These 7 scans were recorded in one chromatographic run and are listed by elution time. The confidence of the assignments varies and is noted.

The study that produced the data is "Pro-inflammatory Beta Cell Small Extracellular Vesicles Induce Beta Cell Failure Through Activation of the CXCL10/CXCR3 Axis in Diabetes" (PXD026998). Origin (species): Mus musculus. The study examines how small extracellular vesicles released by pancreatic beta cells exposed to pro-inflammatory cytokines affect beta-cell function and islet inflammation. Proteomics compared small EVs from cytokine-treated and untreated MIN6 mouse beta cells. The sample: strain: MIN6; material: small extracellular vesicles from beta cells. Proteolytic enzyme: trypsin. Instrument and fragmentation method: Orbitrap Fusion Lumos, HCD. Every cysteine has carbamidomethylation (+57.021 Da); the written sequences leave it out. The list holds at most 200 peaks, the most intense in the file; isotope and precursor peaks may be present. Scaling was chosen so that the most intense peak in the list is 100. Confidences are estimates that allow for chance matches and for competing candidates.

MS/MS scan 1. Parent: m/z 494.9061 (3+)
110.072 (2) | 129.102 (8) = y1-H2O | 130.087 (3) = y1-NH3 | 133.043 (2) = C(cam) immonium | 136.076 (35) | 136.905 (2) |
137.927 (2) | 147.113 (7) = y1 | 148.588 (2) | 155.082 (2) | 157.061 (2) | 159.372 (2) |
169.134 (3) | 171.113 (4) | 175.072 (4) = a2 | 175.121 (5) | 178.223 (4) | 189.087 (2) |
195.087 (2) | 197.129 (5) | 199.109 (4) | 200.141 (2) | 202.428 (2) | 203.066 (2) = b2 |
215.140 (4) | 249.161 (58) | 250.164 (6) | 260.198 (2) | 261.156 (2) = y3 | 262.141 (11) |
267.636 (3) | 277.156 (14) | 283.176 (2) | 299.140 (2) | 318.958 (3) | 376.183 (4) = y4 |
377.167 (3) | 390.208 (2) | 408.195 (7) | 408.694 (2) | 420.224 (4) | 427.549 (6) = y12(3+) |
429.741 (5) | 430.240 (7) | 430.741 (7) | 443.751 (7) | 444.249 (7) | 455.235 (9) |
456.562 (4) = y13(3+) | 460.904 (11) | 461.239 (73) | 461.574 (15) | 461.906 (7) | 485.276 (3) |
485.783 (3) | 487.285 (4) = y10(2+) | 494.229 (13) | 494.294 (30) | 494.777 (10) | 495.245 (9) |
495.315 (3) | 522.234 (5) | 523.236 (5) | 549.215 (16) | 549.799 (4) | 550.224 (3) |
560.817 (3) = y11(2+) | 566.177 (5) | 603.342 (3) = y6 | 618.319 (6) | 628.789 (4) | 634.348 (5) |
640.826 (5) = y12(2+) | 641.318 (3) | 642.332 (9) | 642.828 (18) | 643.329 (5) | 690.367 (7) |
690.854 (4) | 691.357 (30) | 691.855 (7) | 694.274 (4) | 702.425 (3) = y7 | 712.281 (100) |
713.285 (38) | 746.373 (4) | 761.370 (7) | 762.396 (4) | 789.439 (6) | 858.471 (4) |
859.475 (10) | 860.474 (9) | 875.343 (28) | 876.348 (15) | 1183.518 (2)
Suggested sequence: DSCM[+15.9949]GTLVVKN[+0.9840]GGK, weak

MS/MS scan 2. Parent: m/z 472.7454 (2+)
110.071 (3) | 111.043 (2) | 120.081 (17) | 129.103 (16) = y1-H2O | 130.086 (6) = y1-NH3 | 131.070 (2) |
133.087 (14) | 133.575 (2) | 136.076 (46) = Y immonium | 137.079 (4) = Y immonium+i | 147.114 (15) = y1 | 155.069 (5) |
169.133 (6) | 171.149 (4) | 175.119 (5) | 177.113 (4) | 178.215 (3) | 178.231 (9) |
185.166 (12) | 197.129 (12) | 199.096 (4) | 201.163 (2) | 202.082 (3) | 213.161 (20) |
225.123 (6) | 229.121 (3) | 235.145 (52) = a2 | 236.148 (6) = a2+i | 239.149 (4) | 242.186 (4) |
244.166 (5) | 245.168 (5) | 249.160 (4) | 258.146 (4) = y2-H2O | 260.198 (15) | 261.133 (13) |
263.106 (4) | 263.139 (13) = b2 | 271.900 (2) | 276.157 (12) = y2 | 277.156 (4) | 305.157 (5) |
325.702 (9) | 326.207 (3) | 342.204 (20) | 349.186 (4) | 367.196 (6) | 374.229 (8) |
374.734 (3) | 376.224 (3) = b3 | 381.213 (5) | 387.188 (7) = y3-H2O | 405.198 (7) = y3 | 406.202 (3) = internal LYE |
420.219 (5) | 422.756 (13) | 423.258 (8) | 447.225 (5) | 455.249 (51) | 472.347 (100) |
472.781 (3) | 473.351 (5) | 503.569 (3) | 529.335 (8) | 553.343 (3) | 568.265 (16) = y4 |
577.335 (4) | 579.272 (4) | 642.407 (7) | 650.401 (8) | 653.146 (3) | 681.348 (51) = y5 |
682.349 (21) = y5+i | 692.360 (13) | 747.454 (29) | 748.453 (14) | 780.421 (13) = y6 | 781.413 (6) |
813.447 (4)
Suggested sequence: YVLYEEK as its M+1 isotope, very strong
Monoisotopic mass: 942.4698 Da; Explained intensity: 35%; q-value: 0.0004

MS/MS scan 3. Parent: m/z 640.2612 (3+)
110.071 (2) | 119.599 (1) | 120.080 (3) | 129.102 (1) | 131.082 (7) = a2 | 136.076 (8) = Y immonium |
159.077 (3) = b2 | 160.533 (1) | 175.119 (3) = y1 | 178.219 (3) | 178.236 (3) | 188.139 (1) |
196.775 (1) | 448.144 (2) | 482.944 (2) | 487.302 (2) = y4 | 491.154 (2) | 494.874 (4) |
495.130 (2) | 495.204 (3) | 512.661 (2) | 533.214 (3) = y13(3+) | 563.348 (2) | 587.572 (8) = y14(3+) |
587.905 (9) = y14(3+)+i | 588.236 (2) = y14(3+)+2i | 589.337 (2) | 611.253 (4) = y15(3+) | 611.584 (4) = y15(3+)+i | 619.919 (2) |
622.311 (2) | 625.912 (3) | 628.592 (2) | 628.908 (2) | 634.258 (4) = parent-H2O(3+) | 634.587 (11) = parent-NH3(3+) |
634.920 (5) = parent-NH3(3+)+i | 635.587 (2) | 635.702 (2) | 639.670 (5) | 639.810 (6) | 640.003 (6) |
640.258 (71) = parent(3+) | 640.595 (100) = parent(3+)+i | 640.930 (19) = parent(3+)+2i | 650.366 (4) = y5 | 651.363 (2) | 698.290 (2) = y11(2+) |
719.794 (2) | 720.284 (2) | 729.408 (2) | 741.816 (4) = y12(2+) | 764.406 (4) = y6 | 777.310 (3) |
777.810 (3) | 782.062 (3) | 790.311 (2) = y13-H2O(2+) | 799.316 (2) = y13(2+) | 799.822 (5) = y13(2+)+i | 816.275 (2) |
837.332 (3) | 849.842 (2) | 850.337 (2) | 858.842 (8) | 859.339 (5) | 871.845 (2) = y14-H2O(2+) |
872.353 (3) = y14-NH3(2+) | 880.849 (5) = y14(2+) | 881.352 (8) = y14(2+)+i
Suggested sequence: SAYDSTMETMNYAQIR with a calcium ion in place of two protons (+37.947 Da) (unlocalised), strong

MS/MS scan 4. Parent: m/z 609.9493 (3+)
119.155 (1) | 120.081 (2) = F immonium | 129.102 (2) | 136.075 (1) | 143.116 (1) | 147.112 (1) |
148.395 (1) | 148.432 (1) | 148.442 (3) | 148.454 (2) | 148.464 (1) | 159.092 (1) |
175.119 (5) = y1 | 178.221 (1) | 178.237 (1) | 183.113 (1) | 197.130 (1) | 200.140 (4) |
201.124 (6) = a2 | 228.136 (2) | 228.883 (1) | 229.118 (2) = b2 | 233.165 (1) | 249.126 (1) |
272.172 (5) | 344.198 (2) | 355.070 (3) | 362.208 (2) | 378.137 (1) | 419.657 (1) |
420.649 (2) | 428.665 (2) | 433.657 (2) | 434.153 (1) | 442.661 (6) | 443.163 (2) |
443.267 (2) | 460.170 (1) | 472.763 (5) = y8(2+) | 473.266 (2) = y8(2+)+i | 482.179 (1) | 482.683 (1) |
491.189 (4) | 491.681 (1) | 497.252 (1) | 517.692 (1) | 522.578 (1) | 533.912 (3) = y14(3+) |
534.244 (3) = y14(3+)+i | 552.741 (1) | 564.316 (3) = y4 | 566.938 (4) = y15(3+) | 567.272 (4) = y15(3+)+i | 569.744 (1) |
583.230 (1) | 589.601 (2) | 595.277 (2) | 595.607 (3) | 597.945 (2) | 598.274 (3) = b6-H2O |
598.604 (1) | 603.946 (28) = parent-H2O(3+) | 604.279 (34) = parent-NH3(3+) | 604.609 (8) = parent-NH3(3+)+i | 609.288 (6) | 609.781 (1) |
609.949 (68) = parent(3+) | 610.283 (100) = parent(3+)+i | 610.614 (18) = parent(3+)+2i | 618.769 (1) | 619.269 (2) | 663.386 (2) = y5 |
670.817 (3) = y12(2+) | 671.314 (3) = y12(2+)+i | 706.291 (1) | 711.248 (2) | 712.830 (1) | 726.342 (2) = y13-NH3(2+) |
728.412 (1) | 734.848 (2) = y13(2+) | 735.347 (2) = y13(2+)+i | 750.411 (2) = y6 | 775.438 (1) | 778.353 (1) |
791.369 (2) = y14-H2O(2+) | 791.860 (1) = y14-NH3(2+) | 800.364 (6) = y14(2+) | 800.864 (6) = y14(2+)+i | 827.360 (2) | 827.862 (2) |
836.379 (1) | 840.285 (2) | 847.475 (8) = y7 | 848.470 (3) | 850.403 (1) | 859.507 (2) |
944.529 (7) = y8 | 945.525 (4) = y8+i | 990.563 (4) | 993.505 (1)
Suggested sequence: EVMQGATEPPSVFLER, carrying a calcium ion in place of two protons (+37.947 Da) at an undetermined site, strong

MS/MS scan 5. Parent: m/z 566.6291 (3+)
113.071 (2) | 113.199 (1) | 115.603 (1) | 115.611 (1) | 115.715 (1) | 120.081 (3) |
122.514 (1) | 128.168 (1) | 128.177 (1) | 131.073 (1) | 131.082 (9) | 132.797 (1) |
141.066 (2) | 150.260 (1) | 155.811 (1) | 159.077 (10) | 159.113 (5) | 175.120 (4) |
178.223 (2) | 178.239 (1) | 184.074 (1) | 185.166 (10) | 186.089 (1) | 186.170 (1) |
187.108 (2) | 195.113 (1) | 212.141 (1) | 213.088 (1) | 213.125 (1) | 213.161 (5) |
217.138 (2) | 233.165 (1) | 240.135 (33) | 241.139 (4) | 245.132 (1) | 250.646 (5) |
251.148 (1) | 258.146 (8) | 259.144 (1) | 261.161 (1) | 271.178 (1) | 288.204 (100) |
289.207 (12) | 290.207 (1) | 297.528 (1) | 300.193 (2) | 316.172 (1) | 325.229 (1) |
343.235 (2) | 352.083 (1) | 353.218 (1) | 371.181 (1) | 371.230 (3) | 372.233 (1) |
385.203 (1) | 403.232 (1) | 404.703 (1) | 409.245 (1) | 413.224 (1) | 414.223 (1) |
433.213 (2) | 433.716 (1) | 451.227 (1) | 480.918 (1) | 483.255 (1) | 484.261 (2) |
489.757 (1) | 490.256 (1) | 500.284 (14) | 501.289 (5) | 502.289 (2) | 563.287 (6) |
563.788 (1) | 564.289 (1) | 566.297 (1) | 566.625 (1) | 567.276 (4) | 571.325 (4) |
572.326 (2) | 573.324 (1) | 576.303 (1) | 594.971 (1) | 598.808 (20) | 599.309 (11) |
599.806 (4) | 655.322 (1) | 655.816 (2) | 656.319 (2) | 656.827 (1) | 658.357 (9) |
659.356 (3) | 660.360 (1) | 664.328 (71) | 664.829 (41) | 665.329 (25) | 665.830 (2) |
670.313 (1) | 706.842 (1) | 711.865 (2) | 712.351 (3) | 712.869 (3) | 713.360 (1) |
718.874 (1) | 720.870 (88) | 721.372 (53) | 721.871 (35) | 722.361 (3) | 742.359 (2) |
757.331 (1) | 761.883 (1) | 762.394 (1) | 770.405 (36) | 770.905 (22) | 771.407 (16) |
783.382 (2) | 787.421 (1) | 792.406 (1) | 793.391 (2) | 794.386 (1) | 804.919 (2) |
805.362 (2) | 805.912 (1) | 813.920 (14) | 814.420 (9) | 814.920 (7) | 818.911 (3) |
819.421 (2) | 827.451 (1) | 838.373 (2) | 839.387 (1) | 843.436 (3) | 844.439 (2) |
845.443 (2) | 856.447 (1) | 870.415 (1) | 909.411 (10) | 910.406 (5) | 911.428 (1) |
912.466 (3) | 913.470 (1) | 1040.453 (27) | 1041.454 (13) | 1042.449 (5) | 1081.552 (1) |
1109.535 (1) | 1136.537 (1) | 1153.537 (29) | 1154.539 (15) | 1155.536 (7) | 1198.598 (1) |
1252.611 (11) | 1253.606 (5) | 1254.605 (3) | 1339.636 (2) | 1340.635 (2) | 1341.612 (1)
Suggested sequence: no peptide assigned

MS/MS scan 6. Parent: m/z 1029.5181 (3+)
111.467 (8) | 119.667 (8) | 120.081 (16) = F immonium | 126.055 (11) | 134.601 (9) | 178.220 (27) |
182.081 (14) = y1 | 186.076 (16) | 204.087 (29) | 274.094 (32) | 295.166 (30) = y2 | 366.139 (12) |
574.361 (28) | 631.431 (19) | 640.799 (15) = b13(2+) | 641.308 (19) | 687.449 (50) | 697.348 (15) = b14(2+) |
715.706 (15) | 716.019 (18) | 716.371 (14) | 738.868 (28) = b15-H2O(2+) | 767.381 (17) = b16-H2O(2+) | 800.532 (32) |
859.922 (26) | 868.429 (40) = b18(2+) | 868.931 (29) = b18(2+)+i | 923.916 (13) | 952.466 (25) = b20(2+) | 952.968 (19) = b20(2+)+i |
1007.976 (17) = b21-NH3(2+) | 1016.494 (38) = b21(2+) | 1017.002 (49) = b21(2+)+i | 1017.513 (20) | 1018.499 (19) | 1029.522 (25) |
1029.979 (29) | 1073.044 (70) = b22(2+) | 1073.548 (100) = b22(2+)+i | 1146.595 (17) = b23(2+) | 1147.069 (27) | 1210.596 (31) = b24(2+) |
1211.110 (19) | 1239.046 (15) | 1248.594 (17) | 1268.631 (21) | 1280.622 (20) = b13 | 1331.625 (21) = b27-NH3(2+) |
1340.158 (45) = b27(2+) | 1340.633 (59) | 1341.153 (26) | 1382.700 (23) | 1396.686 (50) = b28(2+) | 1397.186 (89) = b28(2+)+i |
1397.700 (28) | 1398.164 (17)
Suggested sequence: AILGTHSGHSFGDLTGPSPAQLFQDSGLLY, strong
Monoisotopic mass: 3085.5145 Da; Explained intensity: 52%; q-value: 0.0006

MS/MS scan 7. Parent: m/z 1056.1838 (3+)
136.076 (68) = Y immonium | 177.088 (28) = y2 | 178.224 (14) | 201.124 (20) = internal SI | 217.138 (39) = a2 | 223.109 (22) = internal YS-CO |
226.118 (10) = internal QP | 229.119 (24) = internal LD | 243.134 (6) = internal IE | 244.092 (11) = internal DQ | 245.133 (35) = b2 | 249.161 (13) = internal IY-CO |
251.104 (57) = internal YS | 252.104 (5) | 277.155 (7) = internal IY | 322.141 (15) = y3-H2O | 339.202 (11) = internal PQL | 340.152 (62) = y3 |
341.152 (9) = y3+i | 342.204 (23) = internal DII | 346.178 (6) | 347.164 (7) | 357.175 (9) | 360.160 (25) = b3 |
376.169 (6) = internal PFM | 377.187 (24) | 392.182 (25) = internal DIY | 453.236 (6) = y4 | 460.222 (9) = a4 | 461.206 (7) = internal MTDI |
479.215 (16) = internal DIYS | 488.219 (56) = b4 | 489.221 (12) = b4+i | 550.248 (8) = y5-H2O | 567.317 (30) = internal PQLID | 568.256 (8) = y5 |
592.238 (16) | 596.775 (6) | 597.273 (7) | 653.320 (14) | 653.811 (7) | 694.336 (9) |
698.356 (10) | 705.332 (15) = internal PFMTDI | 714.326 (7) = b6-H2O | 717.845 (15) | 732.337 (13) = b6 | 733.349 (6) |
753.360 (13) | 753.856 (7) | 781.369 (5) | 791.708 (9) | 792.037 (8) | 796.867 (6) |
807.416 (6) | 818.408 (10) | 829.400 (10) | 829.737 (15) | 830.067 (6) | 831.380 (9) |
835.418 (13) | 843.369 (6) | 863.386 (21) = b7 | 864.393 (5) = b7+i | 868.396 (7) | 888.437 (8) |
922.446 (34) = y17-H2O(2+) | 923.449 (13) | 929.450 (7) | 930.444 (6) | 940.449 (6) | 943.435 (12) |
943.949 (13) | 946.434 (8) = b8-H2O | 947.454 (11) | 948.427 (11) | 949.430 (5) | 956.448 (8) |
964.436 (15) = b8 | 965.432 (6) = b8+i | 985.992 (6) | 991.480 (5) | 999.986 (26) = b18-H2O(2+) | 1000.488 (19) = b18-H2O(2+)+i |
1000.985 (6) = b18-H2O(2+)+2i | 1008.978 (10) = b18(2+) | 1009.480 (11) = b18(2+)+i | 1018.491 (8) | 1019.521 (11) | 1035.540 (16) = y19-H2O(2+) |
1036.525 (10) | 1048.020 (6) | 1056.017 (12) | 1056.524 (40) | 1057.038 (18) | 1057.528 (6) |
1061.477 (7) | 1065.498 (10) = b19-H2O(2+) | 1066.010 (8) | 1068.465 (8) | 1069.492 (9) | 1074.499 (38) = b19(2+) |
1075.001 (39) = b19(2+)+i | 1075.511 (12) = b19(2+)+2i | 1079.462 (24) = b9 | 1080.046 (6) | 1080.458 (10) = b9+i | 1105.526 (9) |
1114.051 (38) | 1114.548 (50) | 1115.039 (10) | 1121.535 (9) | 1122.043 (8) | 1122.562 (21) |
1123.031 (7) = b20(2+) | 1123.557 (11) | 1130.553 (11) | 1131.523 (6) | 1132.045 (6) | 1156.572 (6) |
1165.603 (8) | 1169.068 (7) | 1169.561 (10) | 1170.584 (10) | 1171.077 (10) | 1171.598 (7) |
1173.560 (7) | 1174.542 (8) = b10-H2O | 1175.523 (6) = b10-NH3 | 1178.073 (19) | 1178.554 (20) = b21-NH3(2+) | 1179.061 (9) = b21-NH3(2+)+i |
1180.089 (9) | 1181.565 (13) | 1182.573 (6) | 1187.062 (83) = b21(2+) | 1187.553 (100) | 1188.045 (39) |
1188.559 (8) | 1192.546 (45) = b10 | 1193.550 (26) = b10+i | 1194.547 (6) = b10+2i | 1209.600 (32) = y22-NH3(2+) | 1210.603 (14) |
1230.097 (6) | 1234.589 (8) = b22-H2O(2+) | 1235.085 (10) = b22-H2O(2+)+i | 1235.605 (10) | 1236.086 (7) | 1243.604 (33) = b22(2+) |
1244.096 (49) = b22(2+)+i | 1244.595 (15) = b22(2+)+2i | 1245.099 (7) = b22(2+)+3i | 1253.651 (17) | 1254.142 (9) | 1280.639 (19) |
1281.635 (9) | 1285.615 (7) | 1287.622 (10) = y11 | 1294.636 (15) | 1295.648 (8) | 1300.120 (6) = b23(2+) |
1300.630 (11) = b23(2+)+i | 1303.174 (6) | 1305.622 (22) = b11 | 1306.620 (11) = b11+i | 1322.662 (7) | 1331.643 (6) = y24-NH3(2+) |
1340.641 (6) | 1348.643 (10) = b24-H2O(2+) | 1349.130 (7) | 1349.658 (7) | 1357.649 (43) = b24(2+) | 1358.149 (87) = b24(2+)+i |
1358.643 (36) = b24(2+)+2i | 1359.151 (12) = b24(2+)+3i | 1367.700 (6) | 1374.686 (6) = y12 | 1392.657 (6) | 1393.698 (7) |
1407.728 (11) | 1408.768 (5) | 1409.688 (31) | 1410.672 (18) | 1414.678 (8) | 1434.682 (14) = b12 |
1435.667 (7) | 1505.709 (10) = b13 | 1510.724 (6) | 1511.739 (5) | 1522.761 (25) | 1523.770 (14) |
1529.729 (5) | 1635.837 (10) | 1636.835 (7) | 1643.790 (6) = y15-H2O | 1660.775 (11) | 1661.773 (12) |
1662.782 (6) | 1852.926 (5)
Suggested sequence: MLDQPFMTDIIEASSISHMPQLIDIYSA, very strong
Monoisotopic mass: 3165.5072 Da; Explained intensity: 55%; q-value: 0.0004